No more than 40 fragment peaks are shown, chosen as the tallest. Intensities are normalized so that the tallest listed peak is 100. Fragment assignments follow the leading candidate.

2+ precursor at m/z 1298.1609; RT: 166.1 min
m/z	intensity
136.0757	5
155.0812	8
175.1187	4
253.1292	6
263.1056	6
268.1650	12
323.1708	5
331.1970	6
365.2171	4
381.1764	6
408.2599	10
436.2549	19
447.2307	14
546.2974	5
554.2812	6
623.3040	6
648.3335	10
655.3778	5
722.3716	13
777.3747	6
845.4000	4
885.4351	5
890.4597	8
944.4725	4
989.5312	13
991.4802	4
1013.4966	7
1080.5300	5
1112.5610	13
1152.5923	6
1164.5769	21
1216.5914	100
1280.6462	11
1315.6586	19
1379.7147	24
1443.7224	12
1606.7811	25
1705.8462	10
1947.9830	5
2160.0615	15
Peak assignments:
mz,ion
175.12,y(1)
447.23,y(5)
546.30,y(6)
991.48,y(10)
1216.59,y(12)
1315.66,y(13)
1443.72,y(14)
1606.78,y(15)
1705.85,y(16)
1947.98,y(18)
2160.06,y(20)
1080.53,y(20)^2
1164.58,y(22)^2
155.08,b(2)
268.17,b(3)
365.22,b(4)
436.25,b(5)
648.33,b(7)
777.37,b(8)
890.46,b(9)
989.53,b(10)
1152.59,b(11)
1280.65,b(12)
1379.71,b(13)
408.26,a(5)
381.18,internal-PAPD
554.28,internal-PDELV
623.30,internal-PAPDEL
136.08,imm Y
Assignment: PGLPAPDELVYQVPQSTQEVSGAGR
ID confidence: firm, 99%
Calculated monoisotopic mass: 2594.2976 Da
Mass error: +3.7 ppm
Cleavages seen: 15 of 24
Measured neutral mass: 2594.307 Da
Order taken from the database: P1-G2, P6-D7, P14-Q15, S16-E19, S21-G24

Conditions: Organism: Homo sapiens. Sample conditions: strain: RPE-1; material: cells; time: 2 h chase. Protease: trypsin. The technique used to fragment the peptides was HCD.